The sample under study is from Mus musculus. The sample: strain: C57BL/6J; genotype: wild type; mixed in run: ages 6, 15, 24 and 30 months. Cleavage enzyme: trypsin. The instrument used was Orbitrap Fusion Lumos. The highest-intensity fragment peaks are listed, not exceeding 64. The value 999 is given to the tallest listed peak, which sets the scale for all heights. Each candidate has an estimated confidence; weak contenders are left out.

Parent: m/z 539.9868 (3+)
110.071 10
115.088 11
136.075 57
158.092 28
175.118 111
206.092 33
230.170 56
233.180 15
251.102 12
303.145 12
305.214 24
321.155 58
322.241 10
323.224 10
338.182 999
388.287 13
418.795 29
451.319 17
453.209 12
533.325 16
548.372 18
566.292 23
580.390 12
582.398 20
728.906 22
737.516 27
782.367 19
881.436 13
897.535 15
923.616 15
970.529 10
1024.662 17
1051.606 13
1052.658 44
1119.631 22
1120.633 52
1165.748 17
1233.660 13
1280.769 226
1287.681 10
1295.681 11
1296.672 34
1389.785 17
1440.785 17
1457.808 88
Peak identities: 175.118 (y1); 338.182 (y2); 453.209 (y3); 566.292 (y4); 782.367 (y6); 881.436 (y7); 737.516 (b1); 418.795 (b2++); 923.616 (b3); 1052.658 (b4); 1165.748 (b5); 1280.769 (b6); 158.092 (y1-NH3); 321.155 (y2-NH3); 1024.662 (a4); 136.075 (immonium Y); 305.214 (whole tag)
Possible sequences: {"[TMTpro]-K[TMTpro]VSEIDYR": "99%"}
Modifications: a TMTpro tag on the N-terminus and a TMTpro tag on K1
Calculated mass: 1616.9383 Da
Error: +0.2 ppm
Bonds covered: 7 of 7
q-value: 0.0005
Protein match: Nebulin (Neb, A0A571BF58)
Protein positions: 5531-5538
Protein's organism: Mus musculus
Measured neutral mass: 1616.939 Da
Residues the ladder does not order: none